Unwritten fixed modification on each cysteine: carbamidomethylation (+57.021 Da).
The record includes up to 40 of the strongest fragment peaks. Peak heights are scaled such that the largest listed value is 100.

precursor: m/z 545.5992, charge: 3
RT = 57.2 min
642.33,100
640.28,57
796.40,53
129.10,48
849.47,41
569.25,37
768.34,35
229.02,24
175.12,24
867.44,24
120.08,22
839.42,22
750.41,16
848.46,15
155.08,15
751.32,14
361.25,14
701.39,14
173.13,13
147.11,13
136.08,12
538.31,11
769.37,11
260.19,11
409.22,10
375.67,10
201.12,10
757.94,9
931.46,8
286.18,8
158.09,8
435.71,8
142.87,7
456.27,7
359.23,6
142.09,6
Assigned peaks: 175.12 y1; 409.22 y3; 569.25 y4; 640.28 y5; 768.34 y6; 456.27 b3; 642.33 b5; 796.40 b7; 867.44 b8; 158.09 y1-NH3; 751.32 y6-NH3; 375.67 y6-H2O^2; 155.08 internal PG; 120.08 immonium F
Candidate peptides:
#1 RLWADPGAQACFSR - 0.99
PTMs: only the fixed ones
Formula: C71H107N23O20S
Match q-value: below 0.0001
Taxon: Homo sapiens

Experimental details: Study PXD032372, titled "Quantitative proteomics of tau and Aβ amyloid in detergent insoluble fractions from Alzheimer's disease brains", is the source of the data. The sample was taken from Homo sapiens. Recorded for this sample: material: frontal cortex; clinical group: Alzheimer's disease. Digestion: trypsin. Mass spectrometer: Orbitrap Eclipse. Fragmentation method: HCD.